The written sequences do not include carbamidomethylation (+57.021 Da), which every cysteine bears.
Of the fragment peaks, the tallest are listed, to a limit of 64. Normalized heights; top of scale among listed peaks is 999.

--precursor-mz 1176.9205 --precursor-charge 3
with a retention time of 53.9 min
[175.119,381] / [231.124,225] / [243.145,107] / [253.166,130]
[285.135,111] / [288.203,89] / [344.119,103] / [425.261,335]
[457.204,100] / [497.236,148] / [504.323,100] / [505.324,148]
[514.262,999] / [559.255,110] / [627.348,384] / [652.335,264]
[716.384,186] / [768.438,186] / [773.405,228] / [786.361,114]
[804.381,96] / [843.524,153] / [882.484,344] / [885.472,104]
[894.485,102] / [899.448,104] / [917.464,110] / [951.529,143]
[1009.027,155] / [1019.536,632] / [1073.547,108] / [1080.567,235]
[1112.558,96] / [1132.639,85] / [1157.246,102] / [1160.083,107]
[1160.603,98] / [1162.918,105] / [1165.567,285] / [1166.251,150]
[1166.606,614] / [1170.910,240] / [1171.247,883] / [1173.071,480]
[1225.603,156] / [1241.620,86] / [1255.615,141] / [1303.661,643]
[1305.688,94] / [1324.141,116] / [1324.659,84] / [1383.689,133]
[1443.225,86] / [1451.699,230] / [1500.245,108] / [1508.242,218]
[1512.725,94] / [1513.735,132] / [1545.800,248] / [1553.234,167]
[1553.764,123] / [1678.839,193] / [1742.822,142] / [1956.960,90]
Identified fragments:
y1: 175.119
internal-NK: 243.145
b2-NH3: 253.166
internal-HF: 285.135
y2: 288.203
y3: 425.261
b4-NH3: 497.236
b4: 514.262
b5: 627.348
y10++: 652.335
y11++: 716.384
y6: 768.438
y12++: 773.405
y7: 882.484
y14-NH3++: 885.472
b8: 951.529
y16++: 1009.027
y8: 1019.536
y17++: 1073.547
b9: 1080.567
y9: 1166.606
precursor-H2O+++: 1170.910
precursor-NH3+++: 1171.247
b20-H2O++: 1173.071
b21++: 1255.615
y10: 1303.661
b22++: 1324.141
b12: 1383.689
y24++: 1451.699
y25++: 1508.242
b13: 1512.725
b13 iso1: 1513.735
y12: 1545.800
b15: 1742.822
Peptide call: IREDLPNLESSEETEQINKHFHNTLEHLR
Conf.: 0.99
Runners-up: none
Modifications: none
Monoisotopic mass: 3527.7393 Da
Intensity explained: 72%
From protein: Vacuolar protein sorting-associated protein 35 (VPS35, Q96QK1)
Location: 750-778
Taxon: Homo sapiens
Measured neutral mass: 3527.740 Da

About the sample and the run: Taxon: Homo sapiens. Recorded for this sample: clinical group: histologically normal; time: fetal; material: ovary; extract: basic reversed-phase peptide fractionation; method: basic reversed-phase fractionation, LTQ Orbitrap Elite; fraction: 22. The protease used was trypsin. Which fragmentation method? HCD.